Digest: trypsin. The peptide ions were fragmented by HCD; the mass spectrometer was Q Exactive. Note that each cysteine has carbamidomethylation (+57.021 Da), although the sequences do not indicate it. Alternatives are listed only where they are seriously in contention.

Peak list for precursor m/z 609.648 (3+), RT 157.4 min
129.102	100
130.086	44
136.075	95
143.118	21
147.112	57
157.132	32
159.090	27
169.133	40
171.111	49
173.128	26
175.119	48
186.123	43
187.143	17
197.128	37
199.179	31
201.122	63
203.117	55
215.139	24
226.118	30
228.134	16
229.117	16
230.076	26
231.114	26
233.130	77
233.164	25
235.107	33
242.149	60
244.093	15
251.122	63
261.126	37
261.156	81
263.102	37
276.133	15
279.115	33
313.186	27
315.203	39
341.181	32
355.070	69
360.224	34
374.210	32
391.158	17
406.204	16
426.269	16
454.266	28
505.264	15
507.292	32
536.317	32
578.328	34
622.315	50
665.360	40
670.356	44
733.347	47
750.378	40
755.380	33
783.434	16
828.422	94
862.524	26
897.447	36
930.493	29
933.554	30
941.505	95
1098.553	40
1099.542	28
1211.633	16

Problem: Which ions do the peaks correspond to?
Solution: 147.11 is y1 | 261.16 is y2 | 360.22 is y3 | 507.29 is y4 | 622.32 is y5 | 750.38 is y6 | 897.45 is y7 | 454.27 is b5 | 930.49 is b9 | 129.10 is y1-H2O | 130.09 is y1-NH3 | 733.35 is y6-NH3 | 670.36 is b7-H2O | 783.43 is b8-H2O | 426.27 is a5 | 341.18 is internal PSGV

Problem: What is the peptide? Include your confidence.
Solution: LPSGVFSLEFQDFVNK
Probability correct: 0.99